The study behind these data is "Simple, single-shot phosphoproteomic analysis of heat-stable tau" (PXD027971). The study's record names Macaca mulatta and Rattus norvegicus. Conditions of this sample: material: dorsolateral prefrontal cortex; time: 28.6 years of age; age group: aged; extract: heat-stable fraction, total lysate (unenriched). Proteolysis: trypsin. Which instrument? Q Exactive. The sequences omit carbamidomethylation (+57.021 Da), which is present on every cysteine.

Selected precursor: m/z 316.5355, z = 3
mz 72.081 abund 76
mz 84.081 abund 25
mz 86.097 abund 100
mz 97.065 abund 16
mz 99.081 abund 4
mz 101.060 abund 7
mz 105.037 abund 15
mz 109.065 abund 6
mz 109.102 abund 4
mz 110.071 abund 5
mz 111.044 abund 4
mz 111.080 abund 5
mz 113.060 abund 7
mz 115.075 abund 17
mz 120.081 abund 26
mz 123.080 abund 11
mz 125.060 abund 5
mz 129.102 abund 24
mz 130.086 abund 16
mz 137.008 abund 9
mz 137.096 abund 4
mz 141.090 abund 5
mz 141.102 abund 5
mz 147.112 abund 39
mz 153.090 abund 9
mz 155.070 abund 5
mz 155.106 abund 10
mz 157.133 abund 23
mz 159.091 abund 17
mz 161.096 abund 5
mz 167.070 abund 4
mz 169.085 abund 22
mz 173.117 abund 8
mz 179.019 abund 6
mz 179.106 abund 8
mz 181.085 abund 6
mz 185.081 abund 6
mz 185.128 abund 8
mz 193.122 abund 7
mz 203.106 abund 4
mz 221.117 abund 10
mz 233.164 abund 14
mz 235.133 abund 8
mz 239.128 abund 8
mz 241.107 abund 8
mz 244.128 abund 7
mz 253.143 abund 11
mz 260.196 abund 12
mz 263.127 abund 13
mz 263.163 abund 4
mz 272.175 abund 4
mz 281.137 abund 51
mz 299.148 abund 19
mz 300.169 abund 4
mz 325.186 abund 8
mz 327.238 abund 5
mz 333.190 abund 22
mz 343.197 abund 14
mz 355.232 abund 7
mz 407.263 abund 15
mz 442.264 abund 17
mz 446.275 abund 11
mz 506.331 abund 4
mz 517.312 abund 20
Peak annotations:
y1+ 147.112
y2+ 260.196
y3+ 407.263
y4+ 506.331
b2+ 244.128
b3+ 343.197
b4+ 442.264
y1-H2O+ 129.102
y1-NH3+ 130.086
b3-H2O+ 325.186
KVV internal 327.238
imm(V) 72.081
imm(K-NH3) 84.081
imm(L/I) 86.097
imm(F) 120.081
Hits:
  DKVVVFLK [secure, 99%]
Mods: none
Molecular formula: C46H78N10O11
Monoisotopic mass: 946.5852 Da
Precursor mass error: -0.5 ppm
Backbone bonds with an ion: 6 of 7
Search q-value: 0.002
Neutral mass: 946.585 Da
Order not shown by the fragments: D1-K2